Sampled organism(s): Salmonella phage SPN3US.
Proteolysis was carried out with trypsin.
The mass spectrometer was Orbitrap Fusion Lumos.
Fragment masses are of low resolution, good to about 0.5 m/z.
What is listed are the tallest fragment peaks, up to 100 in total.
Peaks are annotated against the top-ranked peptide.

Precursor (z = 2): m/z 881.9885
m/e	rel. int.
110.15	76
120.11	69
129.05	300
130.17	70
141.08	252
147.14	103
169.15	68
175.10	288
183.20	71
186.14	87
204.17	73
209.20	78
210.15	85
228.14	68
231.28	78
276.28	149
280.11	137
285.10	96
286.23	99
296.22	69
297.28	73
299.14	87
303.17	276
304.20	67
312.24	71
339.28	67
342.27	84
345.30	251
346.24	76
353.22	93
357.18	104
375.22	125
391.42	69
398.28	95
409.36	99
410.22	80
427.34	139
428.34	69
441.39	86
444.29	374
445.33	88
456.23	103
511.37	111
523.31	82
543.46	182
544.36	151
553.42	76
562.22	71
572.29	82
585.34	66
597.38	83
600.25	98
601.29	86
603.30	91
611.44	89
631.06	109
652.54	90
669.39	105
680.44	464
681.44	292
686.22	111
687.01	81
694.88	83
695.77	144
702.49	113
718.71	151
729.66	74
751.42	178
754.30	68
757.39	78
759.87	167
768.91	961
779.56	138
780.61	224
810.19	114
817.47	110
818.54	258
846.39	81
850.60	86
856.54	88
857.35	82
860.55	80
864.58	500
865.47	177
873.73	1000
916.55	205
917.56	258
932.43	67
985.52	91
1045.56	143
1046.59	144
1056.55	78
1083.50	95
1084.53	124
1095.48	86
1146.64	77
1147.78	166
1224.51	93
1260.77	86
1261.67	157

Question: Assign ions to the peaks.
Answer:
mz,ion
175.10,y1
345.30,y3
444.29,y4
543.46,y5
680.44,y6
779.56,y7
916.55,y8
1045.56,y9
523.31,y9++
1146.64,y10
1260.77,y11
631.06,y11++
694.88,y12++
768.91,y13++
228.14,b2
375.22,b3
1083.50,b9
210.15,b2-H2O
357.18,b3-H2O
600.25,b5-NH3
110.15,Imm-H
120.11,Imm-F
445.33,y4 iso1

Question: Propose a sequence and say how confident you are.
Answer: {"KVFQNTEHVHVVGLR": "99%"}